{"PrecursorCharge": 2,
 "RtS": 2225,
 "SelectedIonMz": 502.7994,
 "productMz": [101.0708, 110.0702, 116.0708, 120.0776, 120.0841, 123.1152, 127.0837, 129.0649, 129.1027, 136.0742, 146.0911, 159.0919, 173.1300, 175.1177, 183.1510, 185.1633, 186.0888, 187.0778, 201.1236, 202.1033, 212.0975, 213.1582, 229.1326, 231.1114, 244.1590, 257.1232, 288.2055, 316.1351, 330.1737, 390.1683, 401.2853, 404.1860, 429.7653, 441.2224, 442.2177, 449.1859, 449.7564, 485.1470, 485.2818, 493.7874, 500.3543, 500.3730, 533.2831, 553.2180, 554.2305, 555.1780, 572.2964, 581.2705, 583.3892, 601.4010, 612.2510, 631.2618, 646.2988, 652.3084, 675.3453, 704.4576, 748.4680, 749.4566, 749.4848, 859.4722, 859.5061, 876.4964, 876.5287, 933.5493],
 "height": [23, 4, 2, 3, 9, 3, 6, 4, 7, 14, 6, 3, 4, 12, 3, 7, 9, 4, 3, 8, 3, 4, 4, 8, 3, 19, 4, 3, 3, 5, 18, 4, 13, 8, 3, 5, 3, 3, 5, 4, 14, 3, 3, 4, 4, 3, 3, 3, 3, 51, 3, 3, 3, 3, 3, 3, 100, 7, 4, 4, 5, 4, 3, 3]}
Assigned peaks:
y1: 175.1177
y2: 288.2055
y3: 401.2853
y4: 500.3543
y5: 601.4010
y6: 748.4680
y7: 876.5287
y8: 933.5493
b2: 129.0649
b3: 257.1232
b4: 404.1860
y5-18: 583.3892
y7-17: 859.5061
y7-18(2+): 429.7653
a2: 101.0708
a3: 229.1326
p-18(2+): 493.7874
internal VL-28: 185.1633
internal TV: 201.1236
internal VL: 213.1582
Proposed sequence: AGQFTVLIR (prob. 99%)
PTMs: none; Calculated monoisotopic mass: 1003.5815 Da; Mass error: +2.8 ppm; Matched intensity: 61%; Bonds covered: 8 of 8; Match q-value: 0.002; Neutral mass: 1003.584 Da; Order not shown by the fragments: none

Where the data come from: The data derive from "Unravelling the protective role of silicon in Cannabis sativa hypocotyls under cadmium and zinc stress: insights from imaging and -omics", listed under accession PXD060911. Sampled organism(s): Cannabis sativa. The peptides result from digestion with trypsin. Tandem mass spectra were obtained on TripleTOF 6600 by means of CID fragmentation.